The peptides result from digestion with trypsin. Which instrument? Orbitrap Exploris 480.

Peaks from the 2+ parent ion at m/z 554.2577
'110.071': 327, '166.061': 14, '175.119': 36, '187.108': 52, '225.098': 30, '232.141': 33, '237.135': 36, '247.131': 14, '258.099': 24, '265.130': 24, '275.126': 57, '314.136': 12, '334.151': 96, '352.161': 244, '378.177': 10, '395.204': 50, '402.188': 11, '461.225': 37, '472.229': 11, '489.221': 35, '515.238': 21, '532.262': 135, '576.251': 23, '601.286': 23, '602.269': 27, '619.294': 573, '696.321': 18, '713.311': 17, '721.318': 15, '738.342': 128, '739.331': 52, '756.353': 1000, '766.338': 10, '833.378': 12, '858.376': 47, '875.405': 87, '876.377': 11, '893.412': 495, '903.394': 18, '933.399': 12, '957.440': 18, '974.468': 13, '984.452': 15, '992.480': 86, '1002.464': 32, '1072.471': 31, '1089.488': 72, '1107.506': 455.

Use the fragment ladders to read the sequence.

With a charge of 2+, the precursor at m/z 554.2577 amounts to 1106.501 Da as a neutral molecule.

The y series goes from the C-terminus, and its starting value is water plus a proton (19.018):
y1 175.119: +156.101 = R
y2 232.141: +57.022 = G
y3 395.204: +163.063 = Y
y4 532.262: +137.058 = H
y5 619.294: +87.032 = S
y6 756.353: +137.059 = H
y7 893.412: +137.059 = H
y8 992.480: +99.068 = V
Subtracting the last y ion from MH+: 115.03 = D

b series, read from the N-terminus, beginning at a proton (1.007):
b(n) 352.161: +351.154 = unidentified residues
b(n) 489.221: +137.060 = H
b(n) 576.251: +87.030 = S
b(n) 713.311: +137.060 = H
b(n) 876.377: +163.066 = Y
b(n) 933.399: +57.022 = G
Beyond the last b ion, up to the whole peptide (MH+, less water): 156.10 = R

Peptide: DVHHSHYGR | calculated mass: 1106.501 Da.

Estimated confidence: 0.99
Labelled peaks: 756.353: y6, 619.294: y5, 893.412: y7, 1107.506: p, 110.071: immonium H, 352.161: b3, 532.262: y4, 738.342: y6-H2O, 334.151: b3-H2O, 875.405: y7-H2O, 992.480: y8, 275.126: internal HH, 187.108: a2, 739.331: y6-NH3, 395.204: y3, 461.225: a4, 175.119: y1, 237.135: internal VH, 489.221: b4, 232.141: y2, 225.098: internal HS, 602.269: y5-NH3, 576.251: b5, 601.286: y5-H2O, 515.238: y4-NH3, 713.311: b6, 247.131: internal HH-CO, 974.468: y8-H2O, 933.399: b8, 876.377: b7, 378.177: y3-NH3